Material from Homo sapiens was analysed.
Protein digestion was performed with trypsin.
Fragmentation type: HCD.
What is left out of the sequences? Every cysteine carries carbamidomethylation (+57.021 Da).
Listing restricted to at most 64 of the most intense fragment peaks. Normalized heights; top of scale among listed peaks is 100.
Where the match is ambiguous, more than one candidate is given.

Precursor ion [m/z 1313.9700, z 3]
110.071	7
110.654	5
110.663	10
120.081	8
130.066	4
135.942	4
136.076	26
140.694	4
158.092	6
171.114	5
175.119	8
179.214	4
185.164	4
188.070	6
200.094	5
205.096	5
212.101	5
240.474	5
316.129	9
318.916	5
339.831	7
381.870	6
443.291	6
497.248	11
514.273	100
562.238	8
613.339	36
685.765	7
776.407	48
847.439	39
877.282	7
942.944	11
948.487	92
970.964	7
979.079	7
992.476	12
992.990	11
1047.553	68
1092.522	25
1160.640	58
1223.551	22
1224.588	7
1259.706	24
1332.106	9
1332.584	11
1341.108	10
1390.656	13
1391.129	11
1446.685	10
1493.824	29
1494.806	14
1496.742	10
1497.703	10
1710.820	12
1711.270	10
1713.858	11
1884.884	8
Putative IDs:
1. VSYGIGDEEHDQEGRVIVAEFDSFVLVTAYVPNAGR with an M+1 precursor (very likely, 90%)
Molecular formula: C175H264N46O58
Backbone bonds with an ion: 13 of 35
From protein: DNA repair nuclease/redox regulator APEX1 (APEX1, P27695)
Residues: 142-177
Taxon: Homo sapiens
Measured neutral mass: 3938.888 Da (M+1 peak)
Stretches of unproven order: V1-I17, A19-E20, F21-D22, S23-F24, P32-G35
Explained peaks:
110.071	7 [immonium H]
110.654	5 [n/a]
110.663	10 [n/a]
120.081	8 [immonium F]
130.066	4 [n/a]
135.942	4 [n/a]
136.076	26 [immonium Y]
140.694	4 [n/a]
158.092	6 [y1-NH3]
171.114	5 [internal GI]
175.119	8 [y1]
179.214	4 [n/a]
185.164	4 [n/a]
188.070	6 [n/a]
200.094	5 [n/a]
205.096	5 [n/a]
212.101	5 [internal PN]
240.474	5 [n/a]
316.129	9 [n/a]
318.916	5 [n/a]
339.831	7 [n/a]
381.870	6 [n/a]
443.291	6 [n/a]
497.248	11 [y5-NH3]
514.273	100 [y5]
562.238	8 [n/a]
613.339	36 [y6]
685.765	7 [n/a]
776.407	48 [y7]
847.439	39 [y8]
877.282	7 [n/a]
942.944	11 [b17 2+]
948.487	92 [y9]
970.964	7 [n/a]
979.079	7 [n/a]
992.476	12 [b18 2+]
992.990	11 [n/a]
1047.553	68 [y10]
1092.522	25 [b20 2+]
1160.640	58 [y11]
1223.551	22 [b22 2+]
1224.588	7 [n/a]
1259.706	24 [y12]
1332.106	9 [b24-NH3 2+]
1332.584	11 [n/a]
1341.108	10 [n/a]
1390.656	13 [n/a]
1391.129	11 [n/a]
1446.685	10 [b26 2+]
1493.824	29 [y14]
1494.806	14 [n/a]
1496.742	10 [n/a]
1497.703	10 [n/a]
1710.820	12 [n/a]
1711.270	10 [n/a]
1713.858	11 [n/a]
1884.884	8 [b17]